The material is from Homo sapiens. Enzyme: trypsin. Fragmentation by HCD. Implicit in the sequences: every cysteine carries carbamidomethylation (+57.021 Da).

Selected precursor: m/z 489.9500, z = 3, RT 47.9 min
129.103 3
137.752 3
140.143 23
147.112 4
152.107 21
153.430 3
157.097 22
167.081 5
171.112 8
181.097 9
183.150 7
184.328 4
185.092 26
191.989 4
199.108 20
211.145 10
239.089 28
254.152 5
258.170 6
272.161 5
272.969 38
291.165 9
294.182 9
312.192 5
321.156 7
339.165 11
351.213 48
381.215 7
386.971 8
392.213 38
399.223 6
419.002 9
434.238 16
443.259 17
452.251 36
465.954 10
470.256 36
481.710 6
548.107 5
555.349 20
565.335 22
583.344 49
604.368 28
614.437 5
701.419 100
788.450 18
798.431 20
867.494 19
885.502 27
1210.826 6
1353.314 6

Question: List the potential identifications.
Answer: PTLSALPSPLVTSGK - 99%

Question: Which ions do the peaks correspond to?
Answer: 147.112 (y1); 291.165 (y3); 392.213 (y4); 604.368 (y6); 701.419 (y7); 351.213 (y7^2); 788.450 (y8); 885.502 (y9); 443.259 (y9^2); 199.108 (b2); 312.192 (b3); 399.223 (b4); 470.256 (b5); 583.344 (b6); 129.103 (y1-H2O); 867.494 (y9-H2O); 181.097 (b2-H2O); 294.182 (b3-H2O); 381.215 (b4-H2O); 452.251 (b5-H2O); 565.335 (b6-H2O); 171.112 (a2); 555.349 (a6); 157.097 (PS-CO internal); 167.081 (PS-H2O internal); 183.150 (LP-CO internal); 185.092 (PS internal); 211.145 (LP internal); 254.152 (LSA-H2O internal); 272.161 (LSA internal)

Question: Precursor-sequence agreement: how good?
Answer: By calculation the m/z is 489.9521, which means an error of -4.3 ppm.